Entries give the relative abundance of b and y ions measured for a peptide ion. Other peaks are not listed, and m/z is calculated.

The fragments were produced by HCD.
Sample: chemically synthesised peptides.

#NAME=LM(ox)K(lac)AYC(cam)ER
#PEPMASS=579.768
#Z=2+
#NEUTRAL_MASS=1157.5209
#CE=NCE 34
175.119	1.00 y1
261.127	0.67 b2
304.162	0.25 y2
461.243	0.44 b3
492.712	0.63 b7^2+
532.280	0.08 b4

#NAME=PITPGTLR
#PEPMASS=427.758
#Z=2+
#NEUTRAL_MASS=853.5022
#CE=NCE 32
175.119	0.81 y1
211.144	0.57 b2
272.166	0.14 y5^2+
288.203	0.02 y2
312.192	0.34 b3
322.690	0.03 y6^2+
389.251	0.02 y3
446.272	0.08 y4
543.325	1.00 y5
567.314	0.01 b6
644.373	0.85 y6
680.398	0.01 b7
757.457	0.20 y7

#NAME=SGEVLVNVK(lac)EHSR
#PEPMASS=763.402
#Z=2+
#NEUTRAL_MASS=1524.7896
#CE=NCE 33
145.061	0.15 b2
175.119	0.74 y1
262.151	0.49 y2
274.103	0.65 b3
373.172	0.41 b4
399.210	0.08 y3
486.256	0.21 b5
520.778	0.06 y8^2+
528.253	0.15 y4
577.320	0.06 y9^2+
728.369	0.33 y5
827.437	0.27 y6
941.480	1.00 y7
1040.548	0.70 y8
1153.632	0.44 y9
1264.653	0.06 b11

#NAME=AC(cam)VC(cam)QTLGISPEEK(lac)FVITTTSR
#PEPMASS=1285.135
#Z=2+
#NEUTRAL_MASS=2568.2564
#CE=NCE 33
175.119	1.00 y1
262.151	0.33 y2
331.143	0.24 b3
464.246	0.19 y4
565.294	0.55 y5
678.378	0.47 y6
924.515	0.24 y8
925.499	0.32 y16^2+
1479.769	0.42 y12
1566.801	0.67 y13
1736.906	0.25 y15

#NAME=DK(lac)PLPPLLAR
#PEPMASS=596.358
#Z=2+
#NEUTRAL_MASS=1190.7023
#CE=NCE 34
175.119	0.10 y1
246.156	0.01 y2
285.192	0.02 y5^2+
312.174	0.01 b5^2+
316.150	0.18 b2
333.719	0.30 y6^2+
359.240	0.01 y3
413.203	0.07 b3
438.787	0.01 y8^2+
526.287	0.01 b4
569.377	0.07 y5
666.430	0.49 y6
779.514	0.05 y7
833.477	0.01 b7
876.567	1.00 y8

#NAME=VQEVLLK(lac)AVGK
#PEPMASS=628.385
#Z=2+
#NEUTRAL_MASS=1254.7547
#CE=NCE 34
147.113	0.14 y1
204.134	0.31 y2
228.134	0.95 b2
303.203	0.24 y3
357.177	0.60 b3
374.240	0.44 y4
400.766	0.03 y7^2+
456.245	0.10 b4
569.329	0.03 b5
574.356	0.48 y5
682.413	0.03 b6
687.440	0.53 y6
800.524	0.69 y7
882.529	0.02 b7
899.592	0.46 y8
953.567	0.01 b8
1028.635	1.00 y9
1156.694	0.03 y10

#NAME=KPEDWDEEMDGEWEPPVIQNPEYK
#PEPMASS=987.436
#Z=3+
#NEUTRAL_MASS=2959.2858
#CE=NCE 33
147.113	0.09 y1
226.155	0.05 b2
310.176	0.27 y2
470.225	0.06 b4
536.271	0.26 y4
544.293	0.16 y9^2+
592.819	0.95 y10^2+
650.314	0.14 y5
656.304	0.09 b5
771.331	0.14 b6
778.373	0.13 y6
824.317	0.04 b13^2+
891.457	0.23 y7
900.373	0.08 b7
990.525	0.14 y8
1029.416	0.13 b8
1087.578	0.34 y9
1160.456	0.09 b9
1184.631	0.91 y10
1275.483	0.11 b10
1303.555	1.00 y21^2+
1313.674	0.09 y11
1332.505	0.08 b11
1461.547	0.32 b12
1647.627	0.08 b13
1776.669	0.08 b14

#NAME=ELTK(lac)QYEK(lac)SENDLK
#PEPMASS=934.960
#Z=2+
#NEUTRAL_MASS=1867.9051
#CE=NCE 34
147.113	0.30 y1
243.134	0.32 b2
260.197	0.37 y2
344.182	0.07 b3
375.224	0.10 y3
489.267	0.30 y4
544.298	0.06 b4
618.309	0.23 y5
705.341	0.66 y6
870.439	0.06 y13^2+
905.457	0.52 y7
1034.500	0.48 y8
1197.563	1.00 y9
1325.622	0.46 y10
1525.738	0.14 y11
1626.786	0.09 y12

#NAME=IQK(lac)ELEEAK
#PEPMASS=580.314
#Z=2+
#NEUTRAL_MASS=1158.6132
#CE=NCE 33
147.113	0.23 y1
218.150	0.27 y2
242.150	0.29 b2
286.158	0.01 b4^2+
347.193	0.14 y3
407.221	0.01 b6^2+
442.266	0.10 b3
459.743	0.06 y7^2+
476.235	0.17 y4
523.772	0.11 y8^2+
571.309	0.06 b4
589.319	0.27 y5
684.393	0.02 b5
718.362	0.39 y6
918.478	1.00 y7
942.478	0.01 b7
1046.536	0.18 y8

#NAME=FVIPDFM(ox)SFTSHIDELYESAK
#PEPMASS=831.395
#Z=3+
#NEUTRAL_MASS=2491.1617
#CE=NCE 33
147.113	0.11 y1
218.150	0.08 y2
247.144	1.00 b2
305.182	0.23 y3
360.228	0.04 b3
434.225	0.12 y4
597.288	0.14 y5
602.796	0.03 y10^2+
646.312	0.02 y11^2+
696.836	0.03 y12^2+
710.372	0.08 y6
770.370	0.02 y13^2+
813.886	0.07 y14^2+
839.415	0.09 y7
887.404	0.06 y15^2+
953.444	0.01 b8
954.441	0.24 y8
960.938	0.10 y16^2+
1018.451	0.09 y17^2+
1066.978	0.23 y18^2+
1123.520	0.04 y19^2+
1201.560	0.01 b10
1204.584	0.13 y10
1291.616	0.14 y11
1392.664	0.13 y12
1539.733	0.05 y13
1626.765	0.07 y14
1773.800	0.01 y15

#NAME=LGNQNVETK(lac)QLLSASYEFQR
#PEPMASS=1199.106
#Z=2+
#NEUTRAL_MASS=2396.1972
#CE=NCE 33
171.113	0.08 b2
175.119	0.45 y1
285.156	0.16 b3
303.178	0.13 y2
413.214	0.12 b4
450.246	0.24 y3
527.257	0.09 b5
579.289	0.24 y4
626.326	0.16 b6
742.352	0.25 y5
829.384	0.48 y6
900.421	0.32 y7
987.453	1.00 y8
1100.537	0.74 y9
1213.621	0.44 y10
1341.680	0.58 y11
1541.796	0.43 y12
1642.844	0.56 y13
1771.886	0.72 y14
1870.954	0.14 y15
1984.997	0.11 y16